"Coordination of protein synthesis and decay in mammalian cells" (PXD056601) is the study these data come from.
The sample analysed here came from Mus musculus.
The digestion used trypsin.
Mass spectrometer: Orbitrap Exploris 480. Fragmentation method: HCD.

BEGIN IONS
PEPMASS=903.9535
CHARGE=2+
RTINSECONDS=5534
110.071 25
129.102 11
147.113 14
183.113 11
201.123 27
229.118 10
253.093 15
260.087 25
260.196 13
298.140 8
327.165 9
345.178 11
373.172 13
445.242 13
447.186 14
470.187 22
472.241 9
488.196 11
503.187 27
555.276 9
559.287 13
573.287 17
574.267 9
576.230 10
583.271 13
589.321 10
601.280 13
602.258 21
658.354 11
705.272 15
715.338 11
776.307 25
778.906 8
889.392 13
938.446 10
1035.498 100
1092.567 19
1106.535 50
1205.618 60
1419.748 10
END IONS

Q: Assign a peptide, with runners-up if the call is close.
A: YSHDVLSEQNFQVLK
Certainty: 0.99

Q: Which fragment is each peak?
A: 110.071 (Imm-H), 129.102 (y1-H2O), 147.113 (y1), 260.196 (y2), 503.187 (b4), 602.258 (b5), 715.338 (b6), 778.906 (y13++), 1092.567 (y9), 1419.748 (y12)
Probably mixed in: EVSDGIVAPGYEEEALK/2 at m/z 903.44, with 229.118 (b2), 488.196 (b5), 589.321 (y5), 601.280 (b6), 938.446 (y8), 1035.498 (y9), 1106.535 (y10)